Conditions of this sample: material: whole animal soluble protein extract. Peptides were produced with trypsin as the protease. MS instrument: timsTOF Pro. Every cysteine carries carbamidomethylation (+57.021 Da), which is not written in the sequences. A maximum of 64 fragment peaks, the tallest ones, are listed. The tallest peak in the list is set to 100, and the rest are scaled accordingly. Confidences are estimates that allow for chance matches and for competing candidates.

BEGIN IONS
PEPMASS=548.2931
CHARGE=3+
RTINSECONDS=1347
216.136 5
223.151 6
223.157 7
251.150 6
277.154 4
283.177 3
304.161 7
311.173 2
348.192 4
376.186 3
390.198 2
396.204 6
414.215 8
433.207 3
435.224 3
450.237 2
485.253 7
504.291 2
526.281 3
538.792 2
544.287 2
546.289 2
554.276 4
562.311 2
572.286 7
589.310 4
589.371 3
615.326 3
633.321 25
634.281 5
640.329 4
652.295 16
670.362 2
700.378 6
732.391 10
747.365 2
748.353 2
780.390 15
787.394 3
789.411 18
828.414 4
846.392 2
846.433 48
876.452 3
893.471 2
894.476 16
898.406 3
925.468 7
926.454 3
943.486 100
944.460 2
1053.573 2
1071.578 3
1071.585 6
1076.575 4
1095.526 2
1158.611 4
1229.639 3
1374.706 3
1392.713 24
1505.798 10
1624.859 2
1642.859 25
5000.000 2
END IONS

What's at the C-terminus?
Arginine, R.

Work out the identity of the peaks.
304.16 = y2, 433.21 = y3, 546.29 = y4, 633.32 = y5, 732.39 = y6, 789.41 = y7, 846.43 = y8, 943.49 = y9, 1071.58 = y10, 1158.61 = y11, 1229.64 = y12, 615.33 = y12 2+, 1392.71 = y13, 1505.80 = y14, 251.15 = b2, 414.22 = b3, 485.25 = b4, 572.29 = b5, 700.38 = b6, 670.36 = b13 2+, 828.41 = y8-H2O, 925.47 = y9-H2O, 926.45 = y9-NH3, 1053.57 = y10-H2O, 1374.71 = y13-H2O, 396.20 = b3-H2O, 554.28 = b5-H2O, 893.47 = b9-H2O, 223.16 = a2, 544.29 = a5, 1642.86 = parent, 216.14 = int(SK), 277.15 = int(IY), 283.18 = int(KPG), 311.17 = int(PGGV), 348.19 = int(IYA), 435.22 = int(IYAS), 450.24 = int(YASK)

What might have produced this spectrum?
HIYASKPGGVSLEER
How sure: 0.99
Further peaks fit a co-eluting peptide: SIIKFENDK [z=2] - 376.19 = y3, 589.37 = b5, 652.30 = y5, 780.39 = y6